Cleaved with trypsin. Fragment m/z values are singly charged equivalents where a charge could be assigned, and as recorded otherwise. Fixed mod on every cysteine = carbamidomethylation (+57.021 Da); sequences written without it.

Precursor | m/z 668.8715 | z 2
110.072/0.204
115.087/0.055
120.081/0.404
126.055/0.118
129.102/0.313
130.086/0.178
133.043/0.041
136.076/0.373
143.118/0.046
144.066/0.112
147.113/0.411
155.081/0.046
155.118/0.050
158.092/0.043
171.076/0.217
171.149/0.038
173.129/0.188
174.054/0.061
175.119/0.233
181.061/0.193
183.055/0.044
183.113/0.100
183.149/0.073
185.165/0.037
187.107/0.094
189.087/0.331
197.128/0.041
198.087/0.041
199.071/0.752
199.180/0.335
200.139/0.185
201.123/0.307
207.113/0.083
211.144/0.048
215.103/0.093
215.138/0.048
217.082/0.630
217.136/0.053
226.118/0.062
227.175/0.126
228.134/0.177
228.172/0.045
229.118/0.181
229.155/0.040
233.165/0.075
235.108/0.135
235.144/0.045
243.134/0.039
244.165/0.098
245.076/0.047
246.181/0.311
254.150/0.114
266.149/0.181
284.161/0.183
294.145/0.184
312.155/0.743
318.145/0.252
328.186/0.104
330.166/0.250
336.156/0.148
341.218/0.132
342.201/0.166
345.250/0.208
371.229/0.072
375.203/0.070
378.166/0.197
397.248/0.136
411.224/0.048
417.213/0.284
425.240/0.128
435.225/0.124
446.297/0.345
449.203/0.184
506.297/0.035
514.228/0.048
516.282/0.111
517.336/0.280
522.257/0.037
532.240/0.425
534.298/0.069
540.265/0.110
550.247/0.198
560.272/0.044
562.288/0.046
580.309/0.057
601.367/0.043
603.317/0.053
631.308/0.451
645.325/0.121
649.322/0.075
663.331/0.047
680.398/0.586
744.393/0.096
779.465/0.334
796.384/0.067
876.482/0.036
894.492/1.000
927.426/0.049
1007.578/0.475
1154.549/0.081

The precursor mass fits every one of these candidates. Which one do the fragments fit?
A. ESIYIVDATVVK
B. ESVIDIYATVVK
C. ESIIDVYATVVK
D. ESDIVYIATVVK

C, ESIIDVYATVVK. Matched ions (b and y): 8 for A, 8 for B, 11 for C and 7 for D.

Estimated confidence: high
Ion assignments:
129.102 y1-H2O
130.086 y1-NH3
136.076 Y immonium
147.113 y1
173.129 int. SI-CO
183.113 int. SI-H2O
187.107 int. DV-CO
189.087 a2
199.071 b2-H2O
199.180 int. II-CO
201.123 int. SI
207.113 int. YA-CO
215.103 int. DV
217.082 b2
227.175 int. II
228.172 y2-H2O
229.118 int. ID
229.155 y2-NH3
235.108 int. YA
246.181 y2
312.155 b3-H2O
318.145 int. YAT-H2O
328.186 int. IDV
330.166 b3
336.156 int. YAT
342.201 int. IID
345.250 y3
371.229 int. ATVV
378.166 int. DVY
425.240 b4-H2O
435.225 int. VYAT
446.297 y4
449.203 int. DVYA
517.336 y5
540.265 b5-H2O
680.398 y6
779.465 y7
876.482 y8-H2O
894.492 y8
1007.578 y9